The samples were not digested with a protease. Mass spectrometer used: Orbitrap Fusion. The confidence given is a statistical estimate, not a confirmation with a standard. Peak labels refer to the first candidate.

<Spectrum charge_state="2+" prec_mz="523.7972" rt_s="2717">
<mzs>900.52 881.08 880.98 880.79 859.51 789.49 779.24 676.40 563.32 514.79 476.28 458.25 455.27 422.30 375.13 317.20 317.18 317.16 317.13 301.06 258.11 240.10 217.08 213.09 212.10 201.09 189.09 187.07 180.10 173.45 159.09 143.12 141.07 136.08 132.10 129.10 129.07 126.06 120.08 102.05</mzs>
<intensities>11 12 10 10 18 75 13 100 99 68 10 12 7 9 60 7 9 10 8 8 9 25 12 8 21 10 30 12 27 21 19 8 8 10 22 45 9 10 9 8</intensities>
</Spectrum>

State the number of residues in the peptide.
9 residues.

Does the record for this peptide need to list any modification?
No reportable modification.

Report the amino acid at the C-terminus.
Residue: leucine or isoleucine (L/I).

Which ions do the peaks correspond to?
132.10	y1
476.28	y4
563.32	y5
676.40	y6
789.49	y7
258.11	b2
458.25	b8++
900.52	y8-H2O
240.10	b2-H2O
514.79	precursor-H2O++
189.09	int TS
102.05	E immonium

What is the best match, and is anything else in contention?
QELLSRTSL
Certainty: very strong, 99%

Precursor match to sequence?
A theoretical m/z of 523.7957 puts the error at +2.9 ppm.